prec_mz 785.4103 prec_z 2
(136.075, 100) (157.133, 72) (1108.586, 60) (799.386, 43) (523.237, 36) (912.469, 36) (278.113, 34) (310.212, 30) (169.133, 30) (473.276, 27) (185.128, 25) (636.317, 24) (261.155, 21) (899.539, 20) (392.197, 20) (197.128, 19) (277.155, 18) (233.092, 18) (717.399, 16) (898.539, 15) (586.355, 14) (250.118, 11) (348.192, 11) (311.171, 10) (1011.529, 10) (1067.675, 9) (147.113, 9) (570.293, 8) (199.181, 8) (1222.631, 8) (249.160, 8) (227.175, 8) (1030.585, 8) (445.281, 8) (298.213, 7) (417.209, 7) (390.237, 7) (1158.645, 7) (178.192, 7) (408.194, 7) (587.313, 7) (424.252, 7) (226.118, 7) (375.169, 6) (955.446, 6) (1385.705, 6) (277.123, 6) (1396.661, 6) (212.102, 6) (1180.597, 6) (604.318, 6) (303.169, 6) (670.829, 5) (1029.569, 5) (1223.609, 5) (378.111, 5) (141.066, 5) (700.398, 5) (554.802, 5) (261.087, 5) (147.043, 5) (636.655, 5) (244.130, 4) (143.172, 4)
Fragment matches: 147.113 = y1; 261.155 = y2; 392.197 = y3; 523.237 = y4; 636.317 = y5; 799.386 = y6; 912.469 = y7; 1011.529 = y8; 1108.586 = y9; 554.802 = y9++; 1222.631 = y10; 1385.705 = y11; 185.128 = b2; 348.192 = b3; 244.130 = y2-NH3; 375.169 = y3-NH3; 1029.569 = b9-H2O; 157.133 = a2; 169.133 = PV-CO internal; 197.128 = PV internal; 212.102 = NP internal; 249.160 = IY-CO internal; 250.118 = YN-CO internal; 277.155 = IY internal; 278.113 = YN internal; 310.212 = PVI internal; 311.171 = NPV internal; 390.237 = IYI internal; 408.194 = YIM internal; 473.276 = PVIY internal; 717.399 = PVIYIM internal; 136.075 = immonium Y
ID: AIYNPVIYIMMNK (confidence 99%)
Modified residues: none
Theoretical neutral mass: 1568.8095 Da
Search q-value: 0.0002
Source protein: Rhodopsin (RHO, P08100)
Protein positions: 299-311
Species: Homo sapiens
Cleavage: one end was not made by the enzyme

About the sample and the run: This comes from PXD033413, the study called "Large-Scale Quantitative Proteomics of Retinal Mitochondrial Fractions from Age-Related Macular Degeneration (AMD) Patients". Source organism: Homo sapiens. Digestion enzyme: trypsin. Instrument of acquisition: Orbitrap Fusion Lumos.